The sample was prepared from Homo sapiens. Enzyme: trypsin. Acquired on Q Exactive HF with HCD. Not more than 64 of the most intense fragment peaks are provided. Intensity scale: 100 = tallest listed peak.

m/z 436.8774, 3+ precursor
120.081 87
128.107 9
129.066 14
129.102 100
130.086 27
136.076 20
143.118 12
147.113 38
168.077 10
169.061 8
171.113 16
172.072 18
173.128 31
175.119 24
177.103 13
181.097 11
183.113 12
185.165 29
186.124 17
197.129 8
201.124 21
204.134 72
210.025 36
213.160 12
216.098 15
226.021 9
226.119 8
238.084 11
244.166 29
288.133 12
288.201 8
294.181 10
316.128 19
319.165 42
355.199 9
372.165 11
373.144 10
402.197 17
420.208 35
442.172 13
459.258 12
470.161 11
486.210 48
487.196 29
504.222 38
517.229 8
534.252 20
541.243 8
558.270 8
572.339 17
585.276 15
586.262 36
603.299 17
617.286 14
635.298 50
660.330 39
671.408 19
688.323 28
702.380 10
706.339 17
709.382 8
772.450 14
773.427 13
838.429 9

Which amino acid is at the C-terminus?
Lysine, written K.

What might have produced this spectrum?
#1 QGFGNVATNTDGK	high

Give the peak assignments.
imm F 120.08
y1-H2O 129.10
y1-NH3 130.09
int(VA-CO) 143.12
y1 147.11
b2-H2O 168.08
b2-NH3 169.06
int(VA) 171.11
int(GN) 172.07
y2-H2O 186.12
y2 204.13
int(TN) 216.10
b3-NH3 316.13
y3 319.17
b4-H2O 372.17
b4-NH3 373.14
y4-H2O 402.20
y4 420.21
b5-H2O 486.21
b5-NH3 487.20
b5 504.22
y5-NH3 517.23
y5 534.25
b6-H2O 585.28
b6-NH3 586.26
b6 603.30
y6-H2O 617.29
y6 635.30
y7-H2O 688.32
y7 706.34

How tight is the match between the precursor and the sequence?
That is an error of -0.2 ppm, since the calculated m/z is 436.8775.

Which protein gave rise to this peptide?
Fibrinogen beta chain (FGB, P02675), residues 301 to 313.

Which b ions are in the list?
b5 and b6.